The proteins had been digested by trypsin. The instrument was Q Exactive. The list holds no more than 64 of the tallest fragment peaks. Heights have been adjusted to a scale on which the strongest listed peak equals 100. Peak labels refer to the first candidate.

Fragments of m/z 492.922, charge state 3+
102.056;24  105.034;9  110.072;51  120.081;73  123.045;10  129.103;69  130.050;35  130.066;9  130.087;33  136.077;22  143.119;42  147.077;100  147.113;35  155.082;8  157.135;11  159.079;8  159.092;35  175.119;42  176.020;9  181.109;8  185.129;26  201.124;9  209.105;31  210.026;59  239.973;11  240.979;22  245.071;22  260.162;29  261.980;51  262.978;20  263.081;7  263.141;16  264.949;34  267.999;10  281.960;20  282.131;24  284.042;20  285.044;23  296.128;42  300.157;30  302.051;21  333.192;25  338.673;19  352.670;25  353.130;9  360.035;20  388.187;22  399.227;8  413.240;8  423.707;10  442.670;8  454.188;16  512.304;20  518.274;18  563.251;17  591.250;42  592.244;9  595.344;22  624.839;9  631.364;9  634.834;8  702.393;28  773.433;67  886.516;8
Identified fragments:
110.072: H immonium
129.103: y1-H2O
130.087: y1-NH3
147.113: y1
159.092: W immonium
181.109: a2
209.105: b2
296.128: b5^2
333.192: y2
352.670: b6^2
388.187: b7^2
423.707: b8^2
454.188: b4
518.274: y4
563.251: a5
591.250: b5
631.364: y5
634.834: y11^2
702.393: y6
773.433: y7
886.516: y8
Best candidate: AHMNHLAALGQWK
Assignment confidence: 99%
Modified residues: none | Explained intensity: 38% | Backbone bonds with an ion: 9 of 12 | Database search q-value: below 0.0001 | Precursor neutral mass: 1475.744 Da | Order not fixed by the main ion series: A1-H2, M3-N4, G10-Q11